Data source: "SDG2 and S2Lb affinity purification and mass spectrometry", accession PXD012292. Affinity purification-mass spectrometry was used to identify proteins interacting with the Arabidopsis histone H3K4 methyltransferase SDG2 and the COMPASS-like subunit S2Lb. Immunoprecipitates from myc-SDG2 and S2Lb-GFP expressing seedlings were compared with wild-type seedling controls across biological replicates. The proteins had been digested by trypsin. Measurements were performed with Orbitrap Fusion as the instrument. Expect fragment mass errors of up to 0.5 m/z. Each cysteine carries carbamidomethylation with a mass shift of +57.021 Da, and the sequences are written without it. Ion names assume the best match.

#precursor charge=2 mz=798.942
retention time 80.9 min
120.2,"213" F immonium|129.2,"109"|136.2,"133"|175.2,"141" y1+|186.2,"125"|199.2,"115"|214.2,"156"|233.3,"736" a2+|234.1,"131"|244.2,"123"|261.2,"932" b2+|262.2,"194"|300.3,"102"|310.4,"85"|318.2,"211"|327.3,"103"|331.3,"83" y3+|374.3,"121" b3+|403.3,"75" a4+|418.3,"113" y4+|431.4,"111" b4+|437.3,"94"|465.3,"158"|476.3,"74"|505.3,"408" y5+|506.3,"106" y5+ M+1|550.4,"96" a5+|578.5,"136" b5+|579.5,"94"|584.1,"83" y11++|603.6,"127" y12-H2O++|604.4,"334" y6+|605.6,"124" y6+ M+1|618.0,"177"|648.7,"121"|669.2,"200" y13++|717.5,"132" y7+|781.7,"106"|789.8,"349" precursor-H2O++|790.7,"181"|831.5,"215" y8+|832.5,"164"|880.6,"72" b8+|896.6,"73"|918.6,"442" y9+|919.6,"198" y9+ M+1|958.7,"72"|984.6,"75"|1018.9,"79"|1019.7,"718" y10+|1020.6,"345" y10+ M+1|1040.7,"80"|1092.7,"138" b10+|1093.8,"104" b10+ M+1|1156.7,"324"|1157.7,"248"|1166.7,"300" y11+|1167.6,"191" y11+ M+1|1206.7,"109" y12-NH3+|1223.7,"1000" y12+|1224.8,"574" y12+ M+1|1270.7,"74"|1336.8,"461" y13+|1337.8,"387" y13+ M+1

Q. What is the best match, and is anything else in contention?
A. IFLGFTSNLVSSGVR
How sure: 99%

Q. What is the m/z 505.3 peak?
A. m/z 505.3 represents y5+, namely the last 5 residues (SSGVR), charge 1+.